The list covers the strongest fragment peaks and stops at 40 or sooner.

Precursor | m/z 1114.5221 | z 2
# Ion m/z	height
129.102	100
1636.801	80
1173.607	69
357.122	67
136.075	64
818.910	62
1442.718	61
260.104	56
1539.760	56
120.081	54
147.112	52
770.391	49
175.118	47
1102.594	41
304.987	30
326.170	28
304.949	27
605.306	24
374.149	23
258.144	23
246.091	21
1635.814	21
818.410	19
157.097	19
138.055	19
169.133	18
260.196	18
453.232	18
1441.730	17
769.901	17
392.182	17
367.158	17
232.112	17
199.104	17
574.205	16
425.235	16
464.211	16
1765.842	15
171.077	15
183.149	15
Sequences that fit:
  QMNMSPPPGN(+0.98)AGPVIMSLEEK [0.85]
Modifications: deamidation on N10
Chemical formula: C94H154N24O32S3
Theoretical neutral mass: 2227.0323 Da
Backbone bonds with an ion: 9 of 20
Precursor neutral mass: 2227.030 Da
Labelled peaks:
- 129.102: y1-H2O
- 147.112: y1
- 232.112: a2
- 246.091: int. MN
- 258.144: y2-H2O
- 260.104: b2
- 357.122: b3-NH3
- 367.158: int. PPGN(+0.98)
- 374.149: b3
- 464.211: int. PPPGN(+0.98)
- 574.205: b5-H2O
- 605.306: y5
- 770.391: y15^2
- 818.910: y16^2
- 1102.594: y10
- 1173.607: y11
- 1442.718: y14
- 1539.760: y15
- 1636.801: y16

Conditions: This sample is of Mus musculus origin. Recorded for this sample: material: male germ cells; fraction: fraction 2. The protein sample was treated with trypsin for digestion. Acquisition: HCD on Q Exactive HF.